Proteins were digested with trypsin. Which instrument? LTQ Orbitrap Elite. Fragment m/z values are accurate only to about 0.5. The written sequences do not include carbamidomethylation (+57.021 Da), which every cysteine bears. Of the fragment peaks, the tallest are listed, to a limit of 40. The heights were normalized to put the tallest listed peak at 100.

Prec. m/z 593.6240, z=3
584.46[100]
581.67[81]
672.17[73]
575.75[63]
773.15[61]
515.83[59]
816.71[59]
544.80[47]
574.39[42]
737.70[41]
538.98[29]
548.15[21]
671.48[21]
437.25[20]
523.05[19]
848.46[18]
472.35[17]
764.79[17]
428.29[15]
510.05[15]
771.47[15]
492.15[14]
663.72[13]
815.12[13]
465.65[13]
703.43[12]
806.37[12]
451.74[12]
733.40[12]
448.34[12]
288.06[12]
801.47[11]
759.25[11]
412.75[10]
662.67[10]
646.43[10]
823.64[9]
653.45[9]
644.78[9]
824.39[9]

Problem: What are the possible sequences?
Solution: {"FSAMHEFQNLHAQSK[Label:2H(4)]": 0.99}

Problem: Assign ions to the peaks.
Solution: y5 at 574.39, y7 at 801.47, y8++ at 465.65, y9++ at 538.98, y12++ at 737.70, y12+++ at 492.15, y13++ at 773.15, y13+++ at 515.83, y14++ at 816.71, y14+++ at 544.80, b6 at 703.43, b13++ at 771.47, b14++ at 815.12, y4 or b4 at 437.25, y11++ or b11++ at 672.17